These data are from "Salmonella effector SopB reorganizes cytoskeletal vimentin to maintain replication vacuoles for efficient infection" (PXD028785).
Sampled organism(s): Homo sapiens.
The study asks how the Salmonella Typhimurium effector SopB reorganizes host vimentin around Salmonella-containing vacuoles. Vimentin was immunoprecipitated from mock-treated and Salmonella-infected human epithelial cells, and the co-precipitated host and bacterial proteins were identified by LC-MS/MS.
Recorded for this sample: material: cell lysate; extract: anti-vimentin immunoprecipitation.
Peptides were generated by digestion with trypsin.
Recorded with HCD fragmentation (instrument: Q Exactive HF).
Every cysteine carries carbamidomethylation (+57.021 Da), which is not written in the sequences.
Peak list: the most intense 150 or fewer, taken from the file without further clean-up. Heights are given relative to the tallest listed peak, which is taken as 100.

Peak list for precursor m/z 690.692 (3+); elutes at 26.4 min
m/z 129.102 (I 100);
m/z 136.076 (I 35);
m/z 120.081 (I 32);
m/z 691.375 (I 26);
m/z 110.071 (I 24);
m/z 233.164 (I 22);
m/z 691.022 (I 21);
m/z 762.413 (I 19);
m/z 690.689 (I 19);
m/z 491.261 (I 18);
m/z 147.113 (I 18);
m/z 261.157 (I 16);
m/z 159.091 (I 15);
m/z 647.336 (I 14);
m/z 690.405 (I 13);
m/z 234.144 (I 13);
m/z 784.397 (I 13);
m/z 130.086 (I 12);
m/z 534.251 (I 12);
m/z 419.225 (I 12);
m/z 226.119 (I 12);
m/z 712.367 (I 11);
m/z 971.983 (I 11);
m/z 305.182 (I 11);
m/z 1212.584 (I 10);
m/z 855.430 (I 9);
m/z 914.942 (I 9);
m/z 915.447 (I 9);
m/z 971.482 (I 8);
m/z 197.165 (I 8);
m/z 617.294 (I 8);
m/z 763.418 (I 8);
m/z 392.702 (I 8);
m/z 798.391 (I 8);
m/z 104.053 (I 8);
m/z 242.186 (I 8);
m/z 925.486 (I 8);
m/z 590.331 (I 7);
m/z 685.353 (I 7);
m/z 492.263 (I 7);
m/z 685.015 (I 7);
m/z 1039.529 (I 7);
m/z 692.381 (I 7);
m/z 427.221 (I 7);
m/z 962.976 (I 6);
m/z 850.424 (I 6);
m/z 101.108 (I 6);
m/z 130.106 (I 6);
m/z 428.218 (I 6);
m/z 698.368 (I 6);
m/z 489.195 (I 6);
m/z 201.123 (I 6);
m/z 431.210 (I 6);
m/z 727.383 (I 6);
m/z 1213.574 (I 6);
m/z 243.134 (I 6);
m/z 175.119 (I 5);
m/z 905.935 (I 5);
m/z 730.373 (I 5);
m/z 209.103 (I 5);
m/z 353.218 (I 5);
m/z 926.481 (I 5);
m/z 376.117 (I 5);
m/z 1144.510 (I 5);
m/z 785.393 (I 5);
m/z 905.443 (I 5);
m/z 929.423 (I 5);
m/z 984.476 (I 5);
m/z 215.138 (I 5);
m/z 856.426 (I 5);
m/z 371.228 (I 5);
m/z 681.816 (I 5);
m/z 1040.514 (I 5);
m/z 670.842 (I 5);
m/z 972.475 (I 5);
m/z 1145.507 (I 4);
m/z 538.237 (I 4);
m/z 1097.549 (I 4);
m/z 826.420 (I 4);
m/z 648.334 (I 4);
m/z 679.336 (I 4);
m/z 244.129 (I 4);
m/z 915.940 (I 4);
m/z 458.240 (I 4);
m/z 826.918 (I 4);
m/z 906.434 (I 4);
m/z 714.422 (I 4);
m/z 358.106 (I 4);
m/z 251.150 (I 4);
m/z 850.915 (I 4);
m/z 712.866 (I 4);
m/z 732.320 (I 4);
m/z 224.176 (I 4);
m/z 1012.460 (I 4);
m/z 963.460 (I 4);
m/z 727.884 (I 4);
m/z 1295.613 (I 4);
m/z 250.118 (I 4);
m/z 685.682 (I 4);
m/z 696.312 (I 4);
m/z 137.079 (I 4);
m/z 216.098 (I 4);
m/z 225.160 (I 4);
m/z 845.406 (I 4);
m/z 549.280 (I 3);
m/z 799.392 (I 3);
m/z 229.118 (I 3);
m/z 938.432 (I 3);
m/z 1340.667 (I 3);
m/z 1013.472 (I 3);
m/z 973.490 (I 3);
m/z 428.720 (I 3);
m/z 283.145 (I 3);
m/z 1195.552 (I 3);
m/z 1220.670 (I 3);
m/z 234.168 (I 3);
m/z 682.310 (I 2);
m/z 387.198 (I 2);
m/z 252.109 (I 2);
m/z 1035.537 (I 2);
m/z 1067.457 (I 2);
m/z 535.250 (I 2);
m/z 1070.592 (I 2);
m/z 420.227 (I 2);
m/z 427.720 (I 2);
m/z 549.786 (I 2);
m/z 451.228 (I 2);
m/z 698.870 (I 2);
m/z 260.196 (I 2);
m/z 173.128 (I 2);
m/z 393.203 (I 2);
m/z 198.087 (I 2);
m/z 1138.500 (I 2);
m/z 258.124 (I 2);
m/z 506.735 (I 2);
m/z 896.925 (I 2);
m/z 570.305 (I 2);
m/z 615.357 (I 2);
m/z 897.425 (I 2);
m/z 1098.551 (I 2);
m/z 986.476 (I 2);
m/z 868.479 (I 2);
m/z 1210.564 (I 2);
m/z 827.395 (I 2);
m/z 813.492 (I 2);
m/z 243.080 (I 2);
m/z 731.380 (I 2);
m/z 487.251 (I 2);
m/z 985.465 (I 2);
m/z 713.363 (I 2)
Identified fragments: y1 at 147.113; y2 at 261.157; y4 at 419.225; y5 at 534.251; y6 at 647.336; y7 at 784.397; y7++ at 392.702; y8 at 855.430; y8++ at 428.218; y9 at 984.476; y10 at 1097.549; y10++ at 549.280; y11 at 1212.584; y12 at 1340.667; y12++ at 670.842; y13++ at 727.383; y15++ at 850.424; y16++ at 914.942; y17++ at 971.482; b2 at 242.186; b3 at 371.228; b5 at 617.294; b6 at 730.373; b8 at 973.490; b8++ at 487.251; b12++ at 712.367; b14++ at 826.420; b16++ at 905.443; y1-H2O at 129.102; y1-NH3 at 130.086; y2-NH3 at 244.129; y11-NH3 at 1195.552; y17-NH3++ at 962.976; b2-H2O at 224.176; b2-NH3 at 225.160; b3-H2O at 353.218; a1 at 101.108; parent-NH3+++ at 685.015; parent+++ at 690.689; internal EMD-H2O at 358.106; internal EMD at 376.117; internal LEAH at 451.228; imm(M) at 104.053; imm(H) at 110.071; y1-H2O M+1 at 130.106; y7++ M+1 at 393.203; y4 M+1 at 420.227; y8++ M+1 at 428.720; y5 M+1 at 535.250; y10++ M+1 at 549.786; y6 M+1 at 648.334; parent-NH3+++ M+1 at 685.353; parent-NH3+++ M+2 at 685.682; parent+++ M+1 at 691.022; b12++ M+1 at 712.866; b12++ M+2 at 713.363; y13++ M+1 at 727.884; b6 M+1 at 731.380; b14++ M+1 at 826.918; y8 M+1 at 856.426; y16++ M+1 at 915.447; y17++ M+1 at 971.983; y10 M+1 at 1098.551
Top candidate: KLEMDLKDLEAHIDSANK (99%)
Chemical formula: C88H148N24O31S | Share of listed intensity explained: 51% | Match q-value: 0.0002 | Neutral mass: 2069.054 Da | Order not shown by the fragments: M4-D5, S15-A16